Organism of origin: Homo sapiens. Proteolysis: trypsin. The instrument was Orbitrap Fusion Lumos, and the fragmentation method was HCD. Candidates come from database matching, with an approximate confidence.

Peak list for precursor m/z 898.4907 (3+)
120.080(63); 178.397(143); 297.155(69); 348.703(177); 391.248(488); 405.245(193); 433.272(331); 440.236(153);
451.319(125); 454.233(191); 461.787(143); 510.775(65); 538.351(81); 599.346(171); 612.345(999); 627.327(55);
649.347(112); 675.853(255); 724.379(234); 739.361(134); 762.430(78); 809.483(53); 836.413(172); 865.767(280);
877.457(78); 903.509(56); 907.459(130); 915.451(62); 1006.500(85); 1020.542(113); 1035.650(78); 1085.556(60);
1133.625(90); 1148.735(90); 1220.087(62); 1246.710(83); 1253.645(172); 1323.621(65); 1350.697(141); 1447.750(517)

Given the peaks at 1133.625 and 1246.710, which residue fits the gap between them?
They sit 113.085 apart, and that matches leucine or isoleucine (L/I) (residue mass 113.084).

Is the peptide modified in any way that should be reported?
Affirmative: a TMTpro tag on the N-terminus and phosphorylation on S3.

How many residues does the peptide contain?
23 amino acid residues.

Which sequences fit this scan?
1. (+304.21)-QPS(+79.97)PLLLLPPPAGLTSDPGPSVR (99%)

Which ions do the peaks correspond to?
405.245 is int(LPPP) | 433.272 is b1+ | 599.346 is b3-H3PO4+ | 612.345 is y6+ | 627.327 is y13++ | 675.853 is y14++ | 724.379 is y15++ | 809.483 is b5-H3PO4+ | 907.459 is b5+ | 915.451 is y9+ | 1020.542 is b6+ | 1035.650 is b7-H3PO4+ | 1085.556 is y11+ | 1133.625 is b7+ | 1148.735 is b8-H3PO4+ | 1246.710 is b8+ | 1253.645 is y13+ | 1350.697 is y14+ | 1447.750 is y15+

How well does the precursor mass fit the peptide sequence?
Calculation gives m/z 898.4915, hence an error of -0.8 ppm.

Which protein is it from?
Protein capicua homolog (CIC, Q96RK0), residues 778 to 800.

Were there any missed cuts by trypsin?
It has none.

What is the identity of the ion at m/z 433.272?
The peak at m/z 433.272 is the ion b1+, which here means the first residue (Q), charge 1+.